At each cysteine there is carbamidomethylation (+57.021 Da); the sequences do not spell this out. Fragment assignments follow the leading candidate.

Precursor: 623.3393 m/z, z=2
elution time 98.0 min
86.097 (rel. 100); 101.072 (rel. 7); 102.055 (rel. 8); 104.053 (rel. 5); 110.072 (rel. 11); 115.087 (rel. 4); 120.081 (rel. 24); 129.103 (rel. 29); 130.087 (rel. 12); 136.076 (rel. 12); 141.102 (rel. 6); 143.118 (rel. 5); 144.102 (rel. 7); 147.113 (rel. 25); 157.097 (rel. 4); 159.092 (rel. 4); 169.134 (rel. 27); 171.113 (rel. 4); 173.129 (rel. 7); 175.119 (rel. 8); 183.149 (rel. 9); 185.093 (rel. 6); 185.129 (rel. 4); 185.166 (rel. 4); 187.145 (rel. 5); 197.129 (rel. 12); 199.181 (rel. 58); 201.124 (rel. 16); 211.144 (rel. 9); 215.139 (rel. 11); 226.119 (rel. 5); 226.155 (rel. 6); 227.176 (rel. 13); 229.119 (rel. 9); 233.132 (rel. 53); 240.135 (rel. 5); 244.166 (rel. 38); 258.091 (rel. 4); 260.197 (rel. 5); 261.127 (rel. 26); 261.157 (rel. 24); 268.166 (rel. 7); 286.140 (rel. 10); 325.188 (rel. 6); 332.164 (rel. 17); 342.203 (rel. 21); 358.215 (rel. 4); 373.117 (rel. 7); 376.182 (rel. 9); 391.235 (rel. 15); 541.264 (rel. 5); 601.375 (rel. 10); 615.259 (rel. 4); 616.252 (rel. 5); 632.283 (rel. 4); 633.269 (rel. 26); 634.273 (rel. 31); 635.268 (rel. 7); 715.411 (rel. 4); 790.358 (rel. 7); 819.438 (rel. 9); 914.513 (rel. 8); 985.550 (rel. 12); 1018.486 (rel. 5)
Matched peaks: y1+ +K at 147.113, y2+ +P at 244.166, y3+ +F at 391.235, y5+ +PL at 601.375, y6+ +N at 715.411, y6++ at 358.215, y8+ +AQ at 914.513, y9+ +A at 985.550, b2+ +M(ox)L at 261.127, b3+ +A at 332.164, y1-H2O+ at 129.103, y1-NH3+ at 130.087, y2-H2O+ at 226.155, b2-CH4SO+ at 197.129, b3-CH4SO+ at 268.166, a2+ at 233.132, int(PL-CO) at 183.149, int(LA) at 185.129, int(PL) at 211.144, int(NPL) at 325.188, immonium L/I at 86.097, immonium Q at 101.072, immonium M at 104.053, immonium F at 120.081
Best match: M(ox)LAAQNPLFPK - 99%
Mods: oxidation on M1; Chemical formula: C57H92N14O15S; Precursor error: +4.3 ppm; Cleavages seen: 7 of 10; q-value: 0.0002

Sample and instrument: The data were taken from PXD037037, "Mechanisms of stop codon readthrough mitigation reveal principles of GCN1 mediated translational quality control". Species in the dataset: Caenorhabditis elegans and Homo sapiens. The peptides result from digestion with trypsin. How were the spectra acquired? On Q Exactive HF, using HCD.